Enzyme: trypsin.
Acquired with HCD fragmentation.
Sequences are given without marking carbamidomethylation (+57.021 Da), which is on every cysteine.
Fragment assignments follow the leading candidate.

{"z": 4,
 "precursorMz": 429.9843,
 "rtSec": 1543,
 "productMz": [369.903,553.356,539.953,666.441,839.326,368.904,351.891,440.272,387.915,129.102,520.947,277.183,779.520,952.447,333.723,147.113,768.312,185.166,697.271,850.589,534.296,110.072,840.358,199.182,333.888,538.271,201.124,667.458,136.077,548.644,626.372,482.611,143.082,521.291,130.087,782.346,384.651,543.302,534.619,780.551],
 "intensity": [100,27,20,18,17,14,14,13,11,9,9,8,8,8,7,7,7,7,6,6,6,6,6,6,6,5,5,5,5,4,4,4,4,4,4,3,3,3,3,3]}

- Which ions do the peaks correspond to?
  - y1, 147.113
- y3, 440.272
- y4, 553.356
- y4^2+, 277.183
- y5, 666.441
- y5^2+, 333.723
- y6, 779.520
- y11^2+, 626.372
- y13^3+, 482.611
- y14^3+, 520.947
- y15^3+, 539.953
- y1-NH3, 130.087
- a2, 129.102
- imm. H, 110.072

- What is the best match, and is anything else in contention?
  VGN[Deamidated]GHSNEAALILHRK (95%)

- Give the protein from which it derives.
  Alpha-mannosidase 2 (MAN2A1, Q16706), residues 1058 to 1073.

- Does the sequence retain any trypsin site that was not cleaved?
  1: after R15.

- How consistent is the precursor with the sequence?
  The theoretical value, m/z 429.9840, yields a relative error of +0.8 ppm.